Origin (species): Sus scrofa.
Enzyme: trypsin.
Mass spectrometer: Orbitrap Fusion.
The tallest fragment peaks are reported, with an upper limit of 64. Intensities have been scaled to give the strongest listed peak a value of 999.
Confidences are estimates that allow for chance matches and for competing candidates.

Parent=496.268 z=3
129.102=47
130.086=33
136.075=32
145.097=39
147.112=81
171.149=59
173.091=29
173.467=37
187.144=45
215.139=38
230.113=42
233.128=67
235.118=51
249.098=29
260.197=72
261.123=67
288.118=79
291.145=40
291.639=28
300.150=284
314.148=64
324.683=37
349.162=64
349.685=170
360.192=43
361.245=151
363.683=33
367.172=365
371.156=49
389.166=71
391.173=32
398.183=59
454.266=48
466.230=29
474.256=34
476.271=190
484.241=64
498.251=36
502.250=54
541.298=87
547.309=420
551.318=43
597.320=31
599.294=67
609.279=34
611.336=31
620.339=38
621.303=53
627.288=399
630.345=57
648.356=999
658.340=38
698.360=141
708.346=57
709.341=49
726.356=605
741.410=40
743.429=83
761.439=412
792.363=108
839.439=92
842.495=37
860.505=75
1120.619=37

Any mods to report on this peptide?
None to report.

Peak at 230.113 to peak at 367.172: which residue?
Difference 137.059, in line with histidine (H) (residue mass 137.059).

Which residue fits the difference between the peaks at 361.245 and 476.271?
The distance between the peaks is 115.026, which fits the residue mass of aspartate (D), 115.027.

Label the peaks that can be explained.
648.356 [y6] | 726.356 [b6] | 547.309 [y5] | 761.439 [y7] | 627.288 [b5] | 367.172 [b3] | 476.271 [y4] | 361.245 [y3] | 698.360 [a6] | 839.439 [b7] | 743.429 [y7-H2O] | 147.112 [y1] | 288.118 [TAD internal] | 860.505 [y8] | 260.197 [y2] | 389.166 [TADT internal] | 233.128 [PY-CO internal] | 261.123 [PY internal] | 599.294 [a5] | 349.162 [b3-H2O] | 314.148 [b5++] | 398.183 [HPY internal] | 630.345 [y6-H2O] | 708.346 [b6-H2O] | 235.118 [HP internal] | 129.102 [y1-H2O] | 187.144 [LT-CO internal] | 360.192 [PYV internal] | 230.113 [b2] | 145.097 [TA-CO internal] | 215.139 [LT internal] | 620.339 [y11-H2O++] | 842.495 [y8-H2O] | 324.683 [y6++] | 1120.619 [y10] | 609.279 [b5-H2O] | 130.086 [y1-NH3] | 363.683 [b6++] | 136.075 [imm. Y] | 173.091 [TA internal]

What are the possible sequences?
1. TQHPYVLTADTLK: near certain
Probably mixed in: KPEVPPVTVPEAPK/3 at m/z 496.62, with 454.266 [b4] | 541.298 [y5] | 551.318 [b5] | 741.410 [y7]